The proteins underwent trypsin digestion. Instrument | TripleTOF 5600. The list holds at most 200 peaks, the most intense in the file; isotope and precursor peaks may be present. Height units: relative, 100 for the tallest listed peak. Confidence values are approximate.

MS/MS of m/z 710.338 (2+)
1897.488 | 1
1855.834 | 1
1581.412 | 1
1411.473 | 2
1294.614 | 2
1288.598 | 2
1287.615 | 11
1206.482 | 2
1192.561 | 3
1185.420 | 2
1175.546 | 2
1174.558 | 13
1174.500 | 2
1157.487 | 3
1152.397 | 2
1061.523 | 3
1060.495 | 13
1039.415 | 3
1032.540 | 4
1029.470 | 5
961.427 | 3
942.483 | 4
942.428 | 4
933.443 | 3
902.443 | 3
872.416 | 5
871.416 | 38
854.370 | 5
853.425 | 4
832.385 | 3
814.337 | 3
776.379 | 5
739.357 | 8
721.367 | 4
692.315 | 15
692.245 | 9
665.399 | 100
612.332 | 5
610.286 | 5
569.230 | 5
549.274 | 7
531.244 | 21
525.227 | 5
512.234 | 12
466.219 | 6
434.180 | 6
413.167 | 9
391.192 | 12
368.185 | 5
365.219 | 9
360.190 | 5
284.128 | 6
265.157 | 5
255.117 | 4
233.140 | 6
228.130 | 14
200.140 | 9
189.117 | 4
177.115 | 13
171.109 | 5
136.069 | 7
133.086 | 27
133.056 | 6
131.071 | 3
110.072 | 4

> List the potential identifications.
- NLYSAPGEEVGGIN - confident

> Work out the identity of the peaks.
ion	m/z
y4	360.190
y9	871.416
y11	1029.470
y12	1192.561
b2	228.130
b3	391.192
b5	549.274
b8	832.385
b9	961.427
b10	1060.495
b12	1174.558
b13	1287.615
y13-NH3	1288.598
a2	200.140
PGEE internal	413.167
PGEEV internal	512.234
y9 isotope	872.416

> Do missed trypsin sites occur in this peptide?
No site was missed.

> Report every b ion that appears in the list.
b2, b3, b5, b8, b9, b10, b12 and b13.

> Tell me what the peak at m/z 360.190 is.
What appears at m/z 360.190 is y4, namely the last 4 residues (GGIN), charge 1+.

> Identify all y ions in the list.
y4, y9, y11 and y12.